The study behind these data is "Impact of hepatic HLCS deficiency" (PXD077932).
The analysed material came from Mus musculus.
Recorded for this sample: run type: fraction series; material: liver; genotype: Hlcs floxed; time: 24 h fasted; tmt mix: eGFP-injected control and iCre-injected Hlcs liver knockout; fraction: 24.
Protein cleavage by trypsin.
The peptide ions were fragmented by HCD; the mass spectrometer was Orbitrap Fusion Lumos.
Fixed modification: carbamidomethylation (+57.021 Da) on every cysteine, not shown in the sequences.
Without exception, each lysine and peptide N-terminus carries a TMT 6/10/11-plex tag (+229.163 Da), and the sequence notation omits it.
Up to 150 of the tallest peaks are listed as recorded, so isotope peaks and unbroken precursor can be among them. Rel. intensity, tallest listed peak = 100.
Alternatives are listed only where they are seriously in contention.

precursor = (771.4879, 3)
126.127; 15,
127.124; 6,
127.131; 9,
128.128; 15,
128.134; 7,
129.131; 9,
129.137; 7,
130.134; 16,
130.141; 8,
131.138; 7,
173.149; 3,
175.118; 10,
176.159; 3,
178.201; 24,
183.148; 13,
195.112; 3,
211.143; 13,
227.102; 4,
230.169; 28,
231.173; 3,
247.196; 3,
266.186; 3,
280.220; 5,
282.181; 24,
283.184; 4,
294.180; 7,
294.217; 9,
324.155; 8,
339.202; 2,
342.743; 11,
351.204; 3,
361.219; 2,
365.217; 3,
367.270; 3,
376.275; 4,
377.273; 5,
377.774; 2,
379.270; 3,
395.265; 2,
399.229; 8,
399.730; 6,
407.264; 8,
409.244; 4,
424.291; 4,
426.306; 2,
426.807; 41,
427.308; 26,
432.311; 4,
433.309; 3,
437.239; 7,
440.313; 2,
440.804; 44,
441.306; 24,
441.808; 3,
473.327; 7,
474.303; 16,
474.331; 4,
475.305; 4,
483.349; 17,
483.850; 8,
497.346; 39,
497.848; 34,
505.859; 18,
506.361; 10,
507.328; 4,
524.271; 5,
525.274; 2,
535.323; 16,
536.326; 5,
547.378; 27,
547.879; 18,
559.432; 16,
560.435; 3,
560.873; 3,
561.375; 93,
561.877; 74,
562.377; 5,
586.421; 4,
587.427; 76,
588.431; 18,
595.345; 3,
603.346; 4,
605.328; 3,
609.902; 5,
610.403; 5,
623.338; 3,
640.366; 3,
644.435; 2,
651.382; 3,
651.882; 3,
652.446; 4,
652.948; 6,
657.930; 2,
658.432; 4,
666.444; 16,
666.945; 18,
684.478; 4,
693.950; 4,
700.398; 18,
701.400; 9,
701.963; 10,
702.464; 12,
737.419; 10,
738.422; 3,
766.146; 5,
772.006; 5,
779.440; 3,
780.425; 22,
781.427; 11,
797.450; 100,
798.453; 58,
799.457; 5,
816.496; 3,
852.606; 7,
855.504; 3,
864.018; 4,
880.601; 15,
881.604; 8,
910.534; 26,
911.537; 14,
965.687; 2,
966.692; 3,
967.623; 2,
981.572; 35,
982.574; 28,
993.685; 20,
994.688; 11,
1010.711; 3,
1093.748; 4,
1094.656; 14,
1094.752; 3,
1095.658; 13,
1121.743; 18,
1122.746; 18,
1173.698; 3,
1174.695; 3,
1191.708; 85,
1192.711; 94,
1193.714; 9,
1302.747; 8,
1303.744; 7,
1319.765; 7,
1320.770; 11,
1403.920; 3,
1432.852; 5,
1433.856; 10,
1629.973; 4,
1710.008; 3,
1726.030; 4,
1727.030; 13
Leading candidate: KPPVLQPLALPPELSVR (0.99)
Theoretical neutral mass: 2311.4397 Da; Mass error: +0.9 ppm; Intensity explained: 81%; Backbone bonds with an ion: 14 of 16; Protein's organism: Mus musculus; Observed mass: 2311.442 Da; Order not fixed by the main ion series: P3-V4, S15-V16
Labelled peaks:
- y1, 175.118
- y3, 361.219
- y4, 474.303
- y5, 603.346
- y6, 700.398
- y7, 797.450
- y7^2, 399.229
- y8, 910.534
- y9, 981.572
- y10, 1094.656
- y11, 1191.708
- y12, 1319.765
- y13, 1432.852
- y16, 1726.030
- b1, 587.427
- b1^2, 294.217
- b2, 684.478
- b2^2, 342.743
- b4, 880.601
- b4^2, 440.804
- b5, 993.685
- b5^2, 497.346
- b6, 1121.743
- b6^2, 561.375
- b7^2, 609.902
- b8^2, 666.444
- b9^2, 701.963
- y7-H2O, 779.440
- y7-NH3, 780.425
- y11-H2O, 1173.698
- y12-NH3, 1302.747
- y12-H2O^2, 651.382
- b8-NH3^2, 657.930
- b14-H2O^2, 967.623
- a1, 559.432
- a4, 852.606
- a5, 965.687
- a6, 1093.748
- internal PL-CO, 183.148
- internal PP, 195.112
- internal PL, 211.143
- internal PE, 227.102
- internal PLA, 282.181
- internal PPV, 294.180
- internal PPE, 324.155
- internal LQP, 339.202
- internal PLAL, 395.265
- internal PPVL, 407.264
- internal LPPE, 437.239
- internal PPELS, 524.271
- internal PPVLQ, 535.323
- internal PPELSV, 623.338
- tag ion, 230.169
- reporter ion, 126.127
- reporter ion, 127.124
- reporter ion, 127.131
- reporter ion, 128.128
- reporter ion, 128.134
- reporter ion, 129.131
- reporter ion, 129.137
- reporter ion, 130.134
- reporter ion, 130.141
- reporter ion, 131.138
- tag ion isotope, 231.173
- internal PLA isotope, 283.184
- y7^2 isotope, 399.730
- b4^2 isotope, 441.306
- b4^2 2nd isotope, 441.808
- y4 isotope, 475.305
- b5^2 isotope, 497.848
- internal PPELS isotope, 525.274
- internal PPVLQ isotope, 536.326
- a1 isotope, 560.435
- b6^2 isotope, 561.877
- b6^2 2nd isotope, 562.377
- b1 isotope, 588.431
- b7^2 isotope, 610.403
- y12-H2O^2 isotope, 651.882
- b8-NH3^2 isotope, 658.432
- b8^2 isotope, 666.945
- y6 isotope, 701.400
- b9^2 isotope, 702.464
- y7-NH3 isotope, 781.427
- y7 isotope, 798.453
- y7 2nd isotope, 799.457
- b4 isotope, 881.604
- y8 isotope, 911.537
- y9 isotope, 982.574
- b5 isotope, 994.688
- a6 isotope, 1094.752
- y10 isotope, 1095.658
- b6 isotope, 1122.746
- y11-H2O isotope, 1174.695
- y11 isotope, 1192.711
- y11 2nd isotope, 1193.714
- y12-NH3 isotope, 1303.744
- y12 isotope, 1320.770